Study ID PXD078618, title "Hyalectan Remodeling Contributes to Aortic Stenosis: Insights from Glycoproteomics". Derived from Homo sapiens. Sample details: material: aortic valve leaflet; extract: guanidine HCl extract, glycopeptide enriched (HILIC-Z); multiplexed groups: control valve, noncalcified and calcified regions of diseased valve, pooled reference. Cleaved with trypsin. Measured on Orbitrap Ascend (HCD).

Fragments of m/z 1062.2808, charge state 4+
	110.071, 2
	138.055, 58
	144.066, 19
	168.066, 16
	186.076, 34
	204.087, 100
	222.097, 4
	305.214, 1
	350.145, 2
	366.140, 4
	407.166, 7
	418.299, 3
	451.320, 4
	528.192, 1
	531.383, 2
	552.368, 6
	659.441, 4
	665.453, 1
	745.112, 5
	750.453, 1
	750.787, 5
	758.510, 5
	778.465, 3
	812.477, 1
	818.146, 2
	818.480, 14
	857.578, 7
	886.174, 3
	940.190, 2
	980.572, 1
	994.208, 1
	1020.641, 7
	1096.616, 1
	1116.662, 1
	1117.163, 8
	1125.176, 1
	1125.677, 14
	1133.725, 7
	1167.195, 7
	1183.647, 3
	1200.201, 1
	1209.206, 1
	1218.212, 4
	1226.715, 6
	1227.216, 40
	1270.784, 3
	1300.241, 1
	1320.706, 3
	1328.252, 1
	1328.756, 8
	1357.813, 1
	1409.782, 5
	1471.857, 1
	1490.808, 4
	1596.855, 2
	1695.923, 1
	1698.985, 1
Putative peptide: [TMTpro]-LLQVVYLHSNNITK[TMTpro], glycosylated (about 1996 Da of glycan, composition uncertain)
Match probability: 90%
Observed mass: 4245.094 Da
Peak identities: {"Imm-H": 110.071, "HexNAc fragment oxonium": 138.055, "HexNAc fragment oxonium": 144.066, "HexNAc-2H2O oxonium": 168.066, "HexNAc-H2O oxonium": 186.076, "HexNAc oxonium": 204.087, "tag ion": 305.214, "HexHexNAc oxonium": 366.140, "b1": 418.299, "y1": 451.320, "Hex2HexNAc oxonium": 528.192, "b2": 531.383, "y2": 552.368, "b3": 659.441, "y3": 665.453, "Y0^3": 750.787, "b4": 758.510, "Y1^3": 818.480, "b5": 857.578, "Y2^3": 886.174, "Y3^3": 940.190, "y6": 980.572, "Y4^3": 994.208, "b6": 1020.641, "Y0^2": 1125.677, "b7": 1133.725, "Y1^2": 1227.216, "b8": 1270.784, "Y2^2": 1328.756, "b9": 1357.813, "Y3^2": 1409.782, "b10": 1471.857, "Y4^2": 1490.808, "b12": 1698.985}